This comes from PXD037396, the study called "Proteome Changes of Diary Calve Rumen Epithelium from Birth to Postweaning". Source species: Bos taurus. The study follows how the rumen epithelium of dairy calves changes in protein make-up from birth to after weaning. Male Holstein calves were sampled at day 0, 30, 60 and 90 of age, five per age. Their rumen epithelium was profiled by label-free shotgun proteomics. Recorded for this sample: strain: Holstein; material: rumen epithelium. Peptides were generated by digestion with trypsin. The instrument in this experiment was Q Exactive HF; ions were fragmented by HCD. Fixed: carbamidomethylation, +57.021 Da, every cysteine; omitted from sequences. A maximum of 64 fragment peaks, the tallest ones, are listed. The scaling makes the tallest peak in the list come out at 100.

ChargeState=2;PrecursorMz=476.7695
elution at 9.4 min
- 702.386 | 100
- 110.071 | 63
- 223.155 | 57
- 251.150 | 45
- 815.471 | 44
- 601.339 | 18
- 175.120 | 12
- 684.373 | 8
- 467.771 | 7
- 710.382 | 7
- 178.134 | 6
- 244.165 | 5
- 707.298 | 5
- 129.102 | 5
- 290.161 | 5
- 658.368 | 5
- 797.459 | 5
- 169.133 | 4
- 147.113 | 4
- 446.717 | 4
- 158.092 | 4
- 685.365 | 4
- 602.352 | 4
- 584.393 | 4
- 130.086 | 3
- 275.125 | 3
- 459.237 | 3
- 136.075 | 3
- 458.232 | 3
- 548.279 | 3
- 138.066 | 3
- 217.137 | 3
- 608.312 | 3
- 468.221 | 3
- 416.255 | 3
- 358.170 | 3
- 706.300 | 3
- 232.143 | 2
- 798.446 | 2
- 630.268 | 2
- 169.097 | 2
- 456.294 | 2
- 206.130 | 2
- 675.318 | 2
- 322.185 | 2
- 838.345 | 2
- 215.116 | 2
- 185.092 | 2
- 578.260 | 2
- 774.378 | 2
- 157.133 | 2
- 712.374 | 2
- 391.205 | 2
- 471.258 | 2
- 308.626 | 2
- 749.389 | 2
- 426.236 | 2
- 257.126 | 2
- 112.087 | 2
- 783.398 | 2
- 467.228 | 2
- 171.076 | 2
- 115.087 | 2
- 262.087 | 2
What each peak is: immonium H (110.071), immonium R-NH3 (112.087), y1-NH3 (158.092), y1 (175.120), y2-NH3 (215.116), a2 (223.155), y2 (232.143), b2 (251.150), internal GQA (257.126), internal TGQA (358.170), b4-H2O (391.205), y4 (416.255), y6 (601.339), b6 (608.312), y7-H2O (684.373), y7-NH3 (685.365), y7 (702.386), y8-H2O (797.459), y8-NH3 (798.446), y8 (815.471)
Suggested sequence: HLTGQALGR
Reliability: very high
Modified residues: none
Theoretical neutral mass: 951.5250 Da
Mass error: -0.6 ppm
Cleavages seen: 7 of 8
Precursor neutral mass: 951.524 Da
Stretches of unproven order: G4-Q5